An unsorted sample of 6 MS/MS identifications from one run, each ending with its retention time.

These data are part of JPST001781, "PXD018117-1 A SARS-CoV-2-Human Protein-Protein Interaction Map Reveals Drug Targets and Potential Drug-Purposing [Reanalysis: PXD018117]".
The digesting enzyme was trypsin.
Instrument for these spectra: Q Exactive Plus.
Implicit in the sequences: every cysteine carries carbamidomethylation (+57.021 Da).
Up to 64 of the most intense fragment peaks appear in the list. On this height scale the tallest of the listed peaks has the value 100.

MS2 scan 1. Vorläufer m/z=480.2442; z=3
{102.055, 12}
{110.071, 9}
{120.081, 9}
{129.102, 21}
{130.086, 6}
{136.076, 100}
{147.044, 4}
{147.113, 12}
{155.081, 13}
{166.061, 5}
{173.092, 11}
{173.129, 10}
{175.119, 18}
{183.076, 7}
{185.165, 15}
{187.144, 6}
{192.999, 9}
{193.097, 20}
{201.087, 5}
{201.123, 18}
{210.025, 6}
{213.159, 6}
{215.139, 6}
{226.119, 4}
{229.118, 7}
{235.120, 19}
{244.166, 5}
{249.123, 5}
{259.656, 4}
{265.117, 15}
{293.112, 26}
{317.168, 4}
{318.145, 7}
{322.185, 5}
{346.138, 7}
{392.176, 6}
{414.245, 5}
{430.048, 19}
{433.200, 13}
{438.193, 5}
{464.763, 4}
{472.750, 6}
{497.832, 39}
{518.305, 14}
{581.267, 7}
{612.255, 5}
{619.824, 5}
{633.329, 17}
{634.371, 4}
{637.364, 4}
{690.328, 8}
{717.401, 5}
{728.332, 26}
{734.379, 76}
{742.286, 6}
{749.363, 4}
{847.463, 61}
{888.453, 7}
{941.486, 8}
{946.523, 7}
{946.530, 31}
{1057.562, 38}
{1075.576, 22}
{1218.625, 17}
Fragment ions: 175.119 y1 +R | 518.305 y4 +SQK | 259.656 y4 2+ | 633.329 y5 +D | 317.168 y5 2+ | 734.379 y6 +T | 847.463 y7 +L | 946.530 y8 +V | 1075.576 y9 +E | 619.824 y10 2+ +Y | 201.087 b2 +EA | 414.245 y3-NH3 | 464.763 y8-H2O 2+ | 1057.562 y9-H2O | 183.076 b2-H2O | 346.138 b3-H2O | 102.055 a1 | 173.092 a2 | 185.165 int VL-CO | 187.144 int LT-CO | 201.123 int EV-CO | 213.159 int VL | 215.139 int LT | 229.118 int EV | 265.117 int YE-CO | 293.112 int YE | 136.076 immonium Y
Matches:
- EAYEVLTDSQKR	confident
RT: 22.1 min

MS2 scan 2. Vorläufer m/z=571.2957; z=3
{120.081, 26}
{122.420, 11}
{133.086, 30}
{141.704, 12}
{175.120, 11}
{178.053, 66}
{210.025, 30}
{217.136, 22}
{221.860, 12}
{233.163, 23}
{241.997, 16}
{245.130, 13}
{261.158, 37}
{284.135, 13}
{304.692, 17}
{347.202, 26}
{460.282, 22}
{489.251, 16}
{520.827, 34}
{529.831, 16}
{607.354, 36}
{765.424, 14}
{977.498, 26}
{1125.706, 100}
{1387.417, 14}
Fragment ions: 175.120 y1 +R | 347.202 y3 +TA | 460.282 y4 +I | 607.354 y5 +F | 765.424 y7 +GT | 977.498 y9 +PD | 489.251 y9 2+ | 261.158 b2 +IF | 233.163 a2 | 120.081 immonium F
Matches:
- IFMITEPDGTFITAR	confident
RT: 47.9 min

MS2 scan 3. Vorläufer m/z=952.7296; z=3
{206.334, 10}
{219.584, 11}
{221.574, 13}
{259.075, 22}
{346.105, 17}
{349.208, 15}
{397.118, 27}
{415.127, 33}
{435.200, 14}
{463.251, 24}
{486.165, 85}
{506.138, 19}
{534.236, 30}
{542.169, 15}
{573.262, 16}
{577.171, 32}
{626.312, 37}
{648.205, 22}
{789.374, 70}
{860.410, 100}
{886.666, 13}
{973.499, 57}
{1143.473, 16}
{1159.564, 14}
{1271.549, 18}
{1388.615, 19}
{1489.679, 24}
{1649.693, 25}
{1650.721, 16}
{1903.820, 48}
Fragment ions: 349.208 y3 +TTK | 463.251 y4 +N | 626.312 y5 +Y | 789.374 y6 +Y | 860.410 y7 +A | 973.499 y8 +L | 1388.615 y12 | 1489.679 y13 +T | 1649.693 y14 +C | 259.075 b2 +(pyro)-QM(ox) | 346.105 b3 +S | 506.138 b4 +C | 577.171 b5 +A | 648.205 b6 +A | 1143.473 b12-CH4SO
Matches:
- (pyro)-QM(ox)SCAAGTTQTACTDDNALAYYNTTK	confident
RT: 34.8 min

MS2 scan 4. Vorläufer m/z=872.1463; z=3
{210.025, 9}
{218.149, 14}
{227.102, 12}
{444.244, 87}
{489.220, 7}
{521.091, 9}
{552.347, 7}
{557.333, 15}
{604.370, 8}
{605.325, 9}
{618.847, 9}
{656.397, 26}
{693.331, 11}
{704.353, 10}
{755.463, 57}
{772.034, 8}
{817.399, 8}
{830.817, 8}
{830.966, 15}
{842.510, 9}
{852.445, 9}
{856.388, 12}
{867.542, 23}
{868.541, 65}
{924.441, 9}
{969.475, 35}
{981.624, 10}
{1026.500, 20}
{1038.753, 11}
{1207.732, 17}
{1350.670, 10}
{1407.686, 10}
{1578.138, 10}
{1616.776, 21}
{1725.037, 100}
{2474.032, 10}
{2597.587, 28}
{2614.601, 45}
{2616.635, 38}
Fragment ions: 218.149 y2 +AK | 444.244 y4 +PE | 557.333 y5 +L | 656.397 y6 +V | 755.463 y7 +V | 868.541 y8 +L | 981.624 y9 +L | 1207.732 y11 +PE | 604.370 y11 2+ | 693.331 b6 | 856.388 b7 +Y | 969.475 b8 +L | 1026.500 b9 +G | 1350.670 b12 +PLN | 1407.686 b13 +G | 704.353 b13 2+ | 817.399 b15 2+ +PE | 1616.776 b15-NH3 | 227.102 int PE
Matches:
- LGQEQHYLGPLNGPELLVVLPEAK	confident
RT: 50.4 min

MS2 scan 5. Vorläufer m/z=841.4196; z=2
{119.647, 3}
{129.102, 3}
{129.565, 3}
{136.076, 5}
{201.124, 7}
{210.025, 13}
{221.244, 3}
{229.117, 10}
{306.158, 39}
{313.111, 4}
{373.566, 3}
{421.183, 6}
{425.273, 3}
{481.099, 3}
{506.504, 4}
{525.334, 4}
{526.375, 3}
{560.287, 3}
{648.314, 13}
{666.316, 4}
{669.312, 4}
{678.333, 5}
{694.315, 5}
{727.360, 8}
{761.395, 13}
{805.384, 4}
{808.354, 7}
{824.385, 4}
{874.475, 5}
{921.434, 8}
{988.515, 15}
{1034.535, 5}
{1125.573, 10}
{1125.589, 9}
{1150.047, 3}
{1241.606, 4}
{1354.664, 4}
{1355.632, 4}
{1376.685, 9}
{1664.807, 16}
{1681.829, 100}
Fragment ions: 306.158 y2 +MR | 421.183 y3 +D | 648.314 y5 +QV | 761.395 y6 +I | 874.475 y7 +I | 988.515 y8 +N | 1125.589 y9 +H | 1354.664 y11 +ND | 727.360 y12 2+ +V | 229.117 b2 +DL | 694.315 b6 | 808.354 b7 +N | 921.434 b8 +I | 1034.535 b9 +I | 1376.685 b12 +QVD | 669.312 y11-NH3 2+ | 201.124 a2 | 666.316 a6 | 1681.829 precursor
Matches:
- DLVNDHNIIQVDMR	confident
RT: 36.0 min

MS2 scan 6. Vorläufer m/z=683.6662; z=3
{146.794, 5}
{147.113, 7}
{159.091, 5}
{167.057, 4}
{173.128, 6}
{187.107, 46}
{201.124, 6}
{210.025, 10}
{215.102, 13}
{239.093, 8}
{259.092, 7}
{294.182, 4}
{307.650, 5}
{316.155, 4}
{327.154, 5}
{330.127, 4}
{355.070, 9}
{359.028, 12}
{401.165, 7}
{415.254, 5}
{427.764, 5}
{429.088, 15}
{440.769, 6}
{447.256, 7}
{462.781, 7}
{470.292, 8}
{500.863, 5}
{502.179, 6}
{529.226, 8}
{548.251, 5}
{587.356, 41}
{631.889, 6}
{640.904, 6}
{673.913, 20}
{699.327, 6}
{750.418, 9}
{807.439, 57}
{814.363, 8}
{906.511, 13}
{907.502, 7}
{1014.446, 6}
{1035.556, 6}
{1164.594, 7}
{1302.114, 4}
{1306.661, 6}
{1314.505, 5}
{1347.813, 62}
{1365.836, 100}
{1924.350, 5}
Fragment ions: 147.113 y1 +K | 587.356 y5 | 294.182 y5 2+ | 750.418 y6 +Y | 807.439 y7 +G | 906.511 y8 +V | 1035.556 y9 +E | 1164.594 y10 +E | 1306.661 y12 +AA | 215.102 b2 +DV | 330.127 b3 +D | 502.179 b5 +DG | 814.363 b8 +LQA | 1014.446 b10 +AE | 187.107 a2 | 401.165 int DDGL
Matches:
- DVDDGLQAAEEVGYPVMIK	confident
RT: 47.8 min